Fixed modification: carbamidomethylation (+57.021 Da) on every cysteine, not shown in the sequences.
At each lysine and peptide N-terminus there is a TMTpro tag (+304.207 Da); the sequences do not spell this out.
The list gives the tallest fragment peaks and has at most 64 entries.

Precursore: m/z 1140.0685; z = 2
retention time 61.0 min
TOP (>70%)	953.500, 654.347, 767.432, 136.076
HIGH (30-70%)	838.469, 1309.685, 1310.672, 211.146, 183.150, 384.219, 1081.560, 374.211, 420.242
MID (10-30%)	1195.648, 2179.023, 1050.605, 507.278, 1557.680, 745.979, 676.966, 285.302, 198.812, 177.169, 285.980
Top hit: DSFLADQLDPIYVAYNM
Est. probability: 0.99
Formula: C98[13C]7H156N20[15N]2O32S
Mass error: +3.2 ppm
Share of listed intensity explained: 68%
Bonds covered: 8 of 16
From protein: Disco-interacting protein 2 homolog B (Dip2b, Q3UH60)
Protein positions: 1558-1574
Observed mass: 2278.122 Da
Residues the ladder does not order: L8-D9, P10-M17
Annotation:
420.242 b(1)
507.278 b(2)
654.347 b(3)
767.432 b(4)
838.469 b(5)
953.500 b(6)
1081.560 b(7)
1309.685 b(9)
183.150 int(PI-CO)
211.146 int(PI)
374.211 int(PIY)
136.076 Imm-Y

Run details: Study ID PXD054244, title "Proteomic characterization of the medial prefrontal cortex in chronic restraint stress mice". Organism(s): Mus musculus. The sample: material: medial prefrontal cortex. Proteins were digested with trypsin. The spectra were recorded on Orbitrap Fusion Lumos.